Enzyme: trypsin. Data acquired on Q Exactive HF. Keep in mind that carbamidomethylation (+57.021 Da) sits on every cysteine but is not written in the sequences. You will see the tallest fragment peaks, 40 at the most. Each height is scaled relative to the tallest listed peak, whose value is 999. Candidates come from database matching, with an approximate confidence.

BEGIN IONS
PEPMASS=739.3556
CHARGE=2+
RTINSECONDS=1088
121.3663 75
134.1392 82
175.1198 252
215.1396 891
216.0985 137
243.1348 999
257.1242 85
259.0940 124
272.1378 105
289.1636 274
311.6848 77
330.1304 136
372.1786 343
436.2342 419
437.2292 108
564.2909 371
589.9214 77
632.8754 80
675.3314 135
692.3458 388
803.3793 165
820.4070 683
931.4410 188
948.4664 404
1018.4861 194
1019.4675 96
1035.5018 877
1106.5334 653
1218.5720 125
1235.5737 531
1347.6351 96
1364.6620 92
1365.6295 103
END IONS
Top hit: LEEASQQQQFNR, probability 99%
Modified residues: none
Precursor mass error: +0.6 ppm
Precursor neutral mass: 1476.697 Da
Residues the ladder does not order: L1-E2
Peak identities: y1 at 175.1198, y2 at 289.1636, y3 at 436.2342, y4 at 564.2909, y5 at 692.3458, y6 at 820.4070, y7 at 948.4664, y8 at 1035.5018, y9 at 1106.5334, y10 at 1235.5737, b2 at 243.1348, b3 at 372.1786, y2-NH3 at 272.1378, y5-NH3 at 675.3314, y6-NH3 at 803.3793, y7-NH3 at 931.4410, y8-NH3 at 1018.4861, a2 at 215.1396, internal SQ at 216.0985, internal QQ at 257.1242, internal EE at 259.0940, internal EEA at 330.1304